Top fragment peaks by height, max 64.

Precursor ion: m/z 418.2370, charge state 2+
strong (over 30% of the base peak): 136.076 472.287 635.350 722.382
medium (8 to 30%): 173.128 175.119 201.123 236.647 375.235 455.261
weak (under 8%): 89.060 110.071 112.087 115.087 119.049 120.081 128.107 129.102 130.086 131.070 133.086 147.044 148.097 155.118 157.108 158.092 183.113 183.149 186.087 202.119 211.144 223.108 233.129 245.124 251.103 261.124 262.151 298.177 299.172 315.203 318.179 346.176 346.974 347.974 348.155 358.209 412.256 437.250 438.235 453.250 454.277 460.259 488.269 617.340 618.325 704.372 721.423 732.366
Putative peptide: ISYPLSR
ID confidence: near certain
Modifications: none | Molecular formula: C38H62N10O11 | Calculated mass: 834.4600 Da | Bonds covered: 6 of 6 | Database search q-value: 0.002 | Neutral mass: 834.459 Da | Residues the ladder does not order: none
Peak annotations: Imm-R-17 (112.087), Imm-Y (136.076), y1-18 (157.108), y1-17 (158.092), a2 (173.128), y1 (175.119), b2-18 (183.113), int. PL-28 (183.149), b2 (201.123), int. PL (211.144), int. SY-28 (223.108), int. YP-28 (233.129), y4(2+) (236.647), y2-17 (245.124), int. SY (251.103), int. YP (261.124), y2 (262.151), int. PLS (298.177), y5(2+) (318.179), b3-18 (346.176), int. SYP (348.155), y3-17 (358.209), y3 (375.235), y4-18 (454.277), y4-17 (455.261), y4 (472.287), y5-18 (617.340), y5-17 (618.325), y5 (635.350), y6-18 (704.372), y6 (722.382)

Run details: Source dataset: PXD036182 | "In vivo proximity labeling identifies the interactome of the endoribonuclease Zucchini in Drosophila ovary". Species sampled: Drosophila melanogaster. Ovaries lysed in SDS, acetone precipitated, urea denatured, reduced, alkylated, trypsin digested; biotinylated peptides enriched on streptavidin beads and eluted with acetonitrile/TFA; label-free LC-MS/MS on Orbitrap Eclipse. Recorded for this sample: material: ovary; extract: streptavidin-enriched biotinylated peptides. Cleavage enzyme: trypsin. Fragmentation by HCD; spectra measured on Orbitrap Eclipse.